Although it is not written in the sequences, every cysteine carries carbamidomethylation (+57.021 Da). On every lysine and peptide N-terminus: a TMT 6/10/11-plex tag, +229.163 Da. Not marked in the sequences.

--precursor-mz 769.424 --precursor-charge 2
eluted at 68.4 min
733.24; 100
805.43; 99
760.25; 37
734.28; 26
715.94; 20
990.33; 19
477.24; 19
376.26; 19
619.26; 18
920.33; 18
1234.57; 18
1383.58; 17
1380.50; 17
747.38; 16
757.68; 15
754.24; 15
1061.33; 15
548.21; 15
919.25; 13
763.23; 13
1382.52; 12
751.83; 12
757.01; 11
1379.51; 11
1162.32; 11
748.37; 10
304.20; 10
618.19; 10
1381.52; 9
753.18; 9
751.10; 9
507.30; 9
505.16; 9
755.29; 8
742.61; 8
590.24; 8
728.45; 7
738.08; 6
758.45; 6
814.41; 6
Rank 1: GW(diox)IDWAATK
How sure: 0.90
Mods: dioxidation on W2
Molecular formula: C66[13C]8H110N14[15N]2O19
Matched intensity: 64%
Cleavages seen: 7 of 8
Order not shown by the fragments: G1-W2
Peak labels: y1 (376.26); y2 (477.24); y3 (548.21); y4 (619.26); y5 (805.43); y6 (920.33); b2 (505.16); b3 (618.19); b4 (733.24); b5 (919.25); b6 (990.33); b7 (1061.33); b8 (1162.32); y8-NH3 (1234.57); a3 (590.24); parent-H2O^2 (760.25); b4 iso1 (734.28)

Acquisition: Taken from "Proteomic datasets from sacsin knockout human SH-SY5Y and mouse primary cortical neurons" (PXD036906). Sampled organism(s): Mus musculus. The digestion used trypsin. These are CID spectra. Expect fragment mass errors of up to 0.5 m/z.